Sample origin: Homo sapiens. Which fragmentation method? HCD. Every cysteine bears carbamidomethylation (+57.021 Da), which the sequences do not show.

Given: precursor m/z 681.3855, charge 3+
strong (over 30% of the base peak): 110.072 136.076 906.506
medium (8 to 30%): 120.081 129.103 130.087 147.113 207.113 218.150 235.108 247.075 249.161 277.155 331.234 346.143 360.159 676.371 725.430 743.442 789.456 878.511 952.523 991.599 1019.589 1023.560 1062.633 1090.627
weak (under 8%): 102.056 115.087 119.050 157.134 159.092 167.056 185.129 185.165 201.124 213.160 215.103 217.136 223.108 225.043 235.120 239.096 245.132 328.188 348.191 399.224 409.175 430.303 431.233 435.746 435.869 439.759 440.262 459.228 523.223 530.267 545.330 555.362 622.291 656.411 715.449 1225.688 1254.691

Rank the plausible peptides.
  TLRLATSYIAYLMDVLAK	99%

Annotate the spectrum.
136.076 → Imm-Y
906.506 → b8
878.511 → a8
743.442 → b7
676.371 → y6
129.103 → y1-H2O
1090.627 → b10
789.456 → y7
218.150 → y2
147.113 → y1
725.430 → b7-H2O
346.143 → int(MDV)
331.234 → y3
130.087 → y1-NH3
360.159 → int(LMD)
991.599 → a9
249.161 → int(YI-CO)
1019.589 → b9
277.155 → int(YI)
247.075 → int(MD)
952.523 → y8
1062.633 → a10
207.113 → int(AY-CO)
1023.560 → y9
235.108 → int(AY)
348.191 → int(YIA)
430.303 → y4
545.330 → y5
459.228 → int(LMDV)
523.223 → int(YLMD)
185.129 → int(LA)
399.224 → int(DVLA)
157.134 → int(LA-CO)
215.103 → int(DV)
328.188 → int(DVL)
555.362 → b5
201.124 → y2-NH3
245.132 → int(LM)
213.160 → int(VL)
656.411 → b6
217.136 → int(LM-CO)
715.449 → a7
185.165 → int(VL-CO)

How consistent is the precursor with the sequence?
theoretical_mz=681.3833; error=+3.2 ppm.

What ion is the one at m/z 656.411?
The peak at m/z 656.411 comes from b6, that is, the first 6 residues (TLRLAT), charge 1+.

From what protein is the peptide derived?
Heart- and neural crest derivatives-expressed protein 1 (HAND1, O96004), residues 135 to 152.

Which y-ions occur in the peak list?
y1, y2, y3, y4, y5, y6, y7, y8 and y9.